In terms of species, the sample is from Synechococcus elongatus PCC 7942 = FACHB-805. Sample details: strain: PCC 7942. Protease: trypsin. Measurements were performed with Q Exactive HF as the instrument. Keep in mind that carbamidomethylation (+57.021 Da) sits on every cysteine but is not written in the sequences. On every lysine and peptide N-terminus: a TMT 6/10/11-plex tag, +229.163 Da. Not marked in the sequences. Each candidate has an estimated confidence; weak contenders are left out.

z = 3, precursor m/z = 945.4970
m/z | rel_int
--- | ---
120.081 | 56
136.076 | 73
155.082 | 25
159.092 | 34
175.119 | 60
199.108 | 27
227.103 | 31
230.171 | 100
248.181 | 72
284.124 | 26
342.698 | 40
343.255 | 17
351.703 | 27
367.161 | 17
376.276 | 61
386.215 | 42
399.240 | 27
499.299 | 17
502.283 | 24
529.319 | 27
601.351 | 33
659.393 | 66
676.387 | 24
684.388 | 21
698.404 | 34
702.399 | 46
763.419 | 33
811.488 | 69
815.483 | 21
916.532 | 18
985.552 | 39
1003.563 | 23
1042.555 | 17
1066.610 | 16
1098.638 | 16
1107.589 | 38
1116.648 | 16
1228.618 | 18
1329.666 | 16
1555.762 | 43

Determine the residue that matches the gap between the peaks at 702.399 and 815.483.
The interval measures 113.084 and matches leucine or isoleucine (L/I), residue mass 113.084.

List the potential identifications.
SGQVTLTSLYPETGEATEEILGPGR, confident, 99%

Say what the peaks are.
136.076 is Imm-Y | 175.119 is y1 | 230.171 is cleaved tag | 386.215 is y4 | 499.299 is y5 | 502.283 is b3 | 601.351 is b4 | 684.388 is b5-H2O | 702.399 is b5 | 815.483 is b6 | 916.532 is b7 | 985.552 is b8-H2O | 1003.563 is b8 | 1042.555 is y10 | 1098.638 is b9-H2O | 1116.648 is b9 | 1228.618 is y12 | 1329.666 is y13 | 1555.762 is y15

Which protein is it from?
Cyclic nucleotide-binding domain (cNMP-BD) protein (Synpcc7942_0235, Q31RQ2), residues 27 to 51.

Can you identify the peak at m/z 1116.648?
m/z: 1116.648 | Ion: b9 | Description: the first 9 residues (SGQVTLTSL), charge 1+

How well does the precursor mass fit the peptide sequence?
Expected m/z 945.4922; deviation +5.1 ppm.

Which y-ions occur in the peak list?
y1, y4, y5, y10, y12, y13 and y15.